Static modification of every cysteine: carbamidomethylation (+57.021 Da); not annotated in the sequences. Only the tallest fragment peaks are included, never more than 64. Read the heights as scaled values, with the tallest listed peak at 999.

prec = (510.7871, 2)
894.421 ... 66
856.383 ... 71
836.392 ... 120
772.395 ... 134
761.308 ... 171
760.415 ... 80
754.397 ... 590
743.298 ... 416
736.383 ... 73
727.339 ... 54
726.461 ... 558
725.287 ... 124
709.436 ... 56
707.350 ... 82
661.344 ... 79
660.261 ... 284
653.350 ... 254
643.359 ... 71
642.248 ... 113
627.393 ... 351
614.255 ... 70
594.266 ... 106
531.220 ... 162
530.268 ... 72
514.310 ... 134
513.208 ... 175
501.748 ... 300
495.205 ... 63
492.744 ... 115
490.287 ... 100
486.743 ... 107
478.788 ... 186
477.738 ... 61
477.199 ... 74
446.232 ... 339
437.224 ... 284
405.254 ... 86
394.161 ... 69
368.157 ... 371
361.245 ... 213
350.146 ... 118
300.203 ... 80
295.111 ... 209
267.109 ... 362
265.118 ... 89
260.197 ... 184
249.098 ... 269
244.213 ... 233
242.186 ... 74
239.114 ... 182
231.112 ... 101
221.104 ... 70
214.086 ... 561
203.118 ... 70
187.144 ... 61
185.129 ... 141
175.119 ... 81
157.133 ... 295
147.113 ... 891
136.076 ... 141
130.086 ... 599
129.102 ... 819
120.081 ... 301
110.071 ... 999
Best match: FM[Oxidation]VINRPK (99%)
Mods: oxidation on M2
Formula: C46H77N13O11S
Theoretical neutral mass: 1019.5586 Da
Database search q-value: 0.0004
From protein: 4Fe-4S ferredoxin-type domain-containing protein (EHI_154450, B1N5A6)
Taxon: Entamoeba histolytica
Measured neutral mass: 1019.560 Da
Fragment matches:
147.113 y1
129.102 y1-18
130.086 y1-17
726.461 y6
627.393 y5
120.081 immonium F
295.111 b2
478.788 precursor-64(2+)
514.310 y4
231.112 b2-64
709.436 y6-17

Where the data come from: The origin of the sample is Entamoeba histolytica HM-1:IMSS. Recorded for this sample: strain: HM-1:IMSS; material: trophozoites; genotype: HA-EhRacM overexpression; treatment: DSP crosslinking; medium: BIS medium; extract: anti-HA co-immunoprecipitation eluate. The protease used was trypsin. Acquisition was done on Orbitrap Fusion Lumos.